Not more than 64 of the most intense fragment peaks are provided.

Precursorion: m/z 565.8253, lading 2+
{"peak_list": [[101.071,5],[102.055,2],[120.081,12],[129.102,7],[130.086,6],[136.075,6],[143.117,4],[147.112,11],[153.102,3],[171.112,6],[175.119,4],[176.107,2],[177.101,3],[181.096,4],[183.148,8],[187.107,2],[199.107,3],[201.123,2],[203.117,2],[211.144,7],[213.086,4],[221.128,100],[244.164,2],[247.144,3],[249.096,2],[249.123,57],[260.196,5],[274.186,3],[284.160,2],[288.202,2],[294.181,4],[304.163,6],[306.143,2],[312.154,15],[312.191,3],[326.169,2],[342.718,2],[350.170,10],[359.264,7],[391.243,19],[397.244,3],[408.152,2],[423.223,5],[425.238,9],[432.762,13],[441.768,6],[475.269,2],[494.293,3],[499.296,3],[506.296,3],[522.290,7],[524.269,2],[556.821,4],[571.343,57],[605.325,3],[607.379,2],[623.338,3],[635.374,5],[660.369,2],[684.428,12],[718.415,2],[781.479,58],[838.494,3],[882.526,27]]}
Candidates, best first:
1. TFTPLPDVLK (almost certain)
Modifications: none
Precursor error: -2.0 ppm
Matched intensity: 86%
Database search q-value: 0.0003
Stretches of unproven order: T1-F2, P6-D7
Peak assignments:
221.128	a2
781.479	y7
249.123	b2
571.343	y5
882.526	y8
391.243	y7(2+)
312.154	int PDV
432.762	y8-18(2+)
684.428	y6
120.081	F immonium
147.112	y1
350.170	b3
425.238	int LPDV
183.148	int PL-28
211.144	int PL
129.102	y1-18
522.290	int PLPDV
359.264	y3
171.112	int TP-28
130.086	y1-17
441.768	y8(2+)
635.374	int PLPDVL
260.196	y2
423.223	int PLPD
213.086	int PD
294.181	int TPL-18
556.821	precursor-18(2+)
181.096	int TP-18
312.191	int TPL
506.296	y9-18(2+)
199.107	int TP
342.718	y6(2+)
326.169	int LPD

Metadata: The sample is from Marchantia polymorpha. Experimental condition: run type: fraction series; material: thallus with rhizoids; pooled conditions: Tak-1, Tak-2, Mpfer-1, Mpmri-1; extract: strong cation exchange fractionation; fraction: SCX fraction 5. Proteolysis: trypsin. Instrument: Q Exactive Plus, HCD.